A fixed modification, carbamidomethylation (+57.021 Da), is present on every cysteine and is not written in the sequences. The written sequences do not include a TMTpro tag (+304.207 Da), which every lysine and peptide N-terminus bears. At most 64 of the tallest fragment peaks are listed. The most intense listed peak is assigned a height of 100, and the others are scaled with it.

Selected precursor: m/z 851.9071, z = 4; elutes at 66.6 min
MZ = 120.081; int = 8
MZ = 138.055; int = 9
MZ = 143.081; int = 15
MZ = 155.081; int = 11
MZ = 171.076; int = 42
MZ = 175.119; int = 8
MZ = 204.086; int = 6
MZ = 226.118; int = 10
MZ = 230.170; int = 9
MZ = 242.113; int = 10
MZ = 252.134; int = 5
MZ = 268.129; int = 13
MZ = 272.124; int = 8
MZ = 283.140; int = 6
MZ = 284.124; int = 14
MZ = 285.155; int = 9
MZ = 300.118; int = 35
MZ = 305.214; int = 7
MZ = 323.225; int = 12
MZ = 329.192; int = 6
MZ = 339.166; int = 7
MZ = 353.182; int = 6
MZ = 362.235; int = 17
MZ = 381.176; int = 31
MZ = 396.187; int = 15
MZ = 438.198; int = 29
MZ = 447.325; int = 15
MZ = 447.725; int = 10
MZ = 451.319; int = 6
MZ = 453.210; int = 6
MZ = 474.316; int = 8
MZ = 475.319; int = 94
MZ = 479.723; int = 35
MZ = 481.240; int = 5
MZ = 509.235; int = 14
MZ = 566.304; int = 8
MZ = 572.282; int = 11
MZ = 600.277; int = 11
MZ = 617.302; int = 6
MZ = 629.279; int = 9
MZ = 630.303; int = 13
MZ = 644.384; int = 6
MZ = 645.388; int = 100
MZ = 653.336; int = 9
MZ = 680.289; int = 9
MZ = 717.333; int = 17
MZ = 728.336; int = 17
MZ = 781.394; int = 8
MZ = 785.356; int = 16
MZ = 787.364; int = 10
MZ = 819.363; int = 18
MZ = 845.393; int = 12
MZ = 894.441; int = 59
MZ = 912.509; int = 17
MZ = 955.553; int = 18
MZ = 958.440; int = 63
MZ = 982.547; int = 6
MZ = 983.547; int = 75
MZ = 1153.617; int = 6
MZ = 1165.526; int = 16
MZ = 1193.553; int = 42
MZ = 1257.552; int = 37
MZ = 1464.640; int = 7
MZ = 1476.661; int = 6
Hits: {"GLP(+15.99)GPP(+15.99)GAP(+15.99)GPQGFQGPPGEP(+15.99)GEP(+15.99)GASGPM(+15.99)GPR": "35%", "GLP(+15.99)GPP(+15.99)GAP(+15.99)GPQGFQGPPGEP(+15.99)GEP(+15.99)GASGP(+15.99)MGPR": "5%"}
Localization is not certain.
Identified fragments (top candidate):
* 120.081 = imm F
* 143.081 = P(+15.99)G-CO internal
* 155.081 = GP internal
* 171.076 = P(+15.99)G internal
* 175.119 = y1
* 226.118 = PQ internal
* 242.113 = P(+15.99)GA internal
* 252.134 = GPP internal
* 268.129 = P(+15.99)GP internal
* 283.140 = GPQ internal
* 284.124 = PGE internal
* 300.118 = GEP(+15.99) internal
* 305.214 = cleaved tag
* 329.192 = y3
* 339.166 = PP(+15.99)GA internal
* 362.235 = b1
* 381.176 = P(+15.99)GPP(+15.99) internal
* 396.187 = P(+15.99)GPQ internal
* 438.198 = P(+15.99)GPP(+15.99)G internal
* 447.325 = a2
* 447.725 = y10-CH4SO^2
* 453.210 = P(+15.99)GPQG internal
* 475.319 = b2
* 479.723 = y10^2
* 509.235 = P(+15.99)GPP(+15.99)GA internal
* 566.304 = y6-CH4SO
* 600.277 = P(+15.99)GPQGF internal
* 629.279 = y13^2
* 630.303 = y6
* 645.388 = b4
* 653.336 = y7-CH4SO
* 717.333 = y7
* 781.394 = y9-CH4SO
* 787.364 = y17-CH4SO^2
* 819.363 = y17^2
* 845.393 = y9
* 894.441 = y10-CH4SO
* 912.509 = b7
* 955.553 = a8
* 958.440 = y10
* 983.547 = b8
* 1153.617 = b10
* 1193.553 = y13-CH4SO
* 1257.552 = y13
* 1476.661 = y16-CH4SO

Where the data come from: The biological material was derived from Homo sapiens. For digestion, trypsin was used. The mass spectrometer used was Orbitrap Exploris 480, with HCD as the fragmentation method.